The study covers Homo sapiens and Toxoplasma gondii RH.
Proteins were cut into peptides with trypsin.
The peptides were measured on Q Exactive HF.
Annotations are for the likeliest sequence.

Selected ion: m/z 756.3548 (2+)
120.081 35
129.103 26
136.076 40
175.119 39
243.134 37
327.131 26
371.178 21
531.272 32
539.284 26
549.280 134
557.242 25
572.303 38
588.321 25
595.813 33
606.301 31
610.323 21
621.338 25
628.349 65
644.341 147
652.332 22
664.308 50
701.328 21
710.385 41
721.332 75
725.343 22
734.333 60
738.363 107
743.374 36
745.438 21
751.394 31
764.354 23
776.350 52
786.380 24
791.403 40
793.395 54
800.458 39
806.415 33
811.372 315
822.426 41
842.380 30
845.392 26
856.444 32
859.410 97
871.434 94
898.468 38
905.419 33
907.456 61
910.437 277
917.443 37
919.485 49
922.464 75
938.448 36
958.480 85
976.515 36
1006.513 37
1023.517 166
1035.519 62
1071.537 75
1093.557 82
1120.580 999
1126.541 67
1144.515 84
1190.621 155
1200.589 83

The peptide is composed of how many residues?
Number of residues: 13.

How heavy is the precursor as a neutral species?
The calculation (m/z − 1.00728) × 2 returns 1510.695 Da.

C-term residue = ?
Arginine [R].

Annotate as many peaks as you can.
{"y1": 175.119, "y4": 549.280, "y5": 664.308, "y6": 811.372, "y7": 910.437, "y8": 1023.517, "y9": 1120.580, "b7": 701.328, "y4-H2O": 531.272, "y8-NH3": 1006.513, "imm(F)": 120.081}

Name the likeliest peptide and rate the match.
GSSC(+57.02)PLVFDWSTR, 0.99

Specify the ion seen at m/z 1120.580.
Ion y9 is the peak at m/z 1120.580: the last 9 residues (PLVFDWSTR), charge 1+.

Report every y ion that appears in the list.
y1, y4, y5, y6, y7, y8 and y9.

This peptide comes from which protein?
Uncharacterized protein (BN1205_090790, A0A125YJX6, Toxoplasma gondii), residues 571 to 583.

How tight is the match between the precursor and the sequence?
The computed m/z is 756.3510; the error is therefore +5.0 ppm.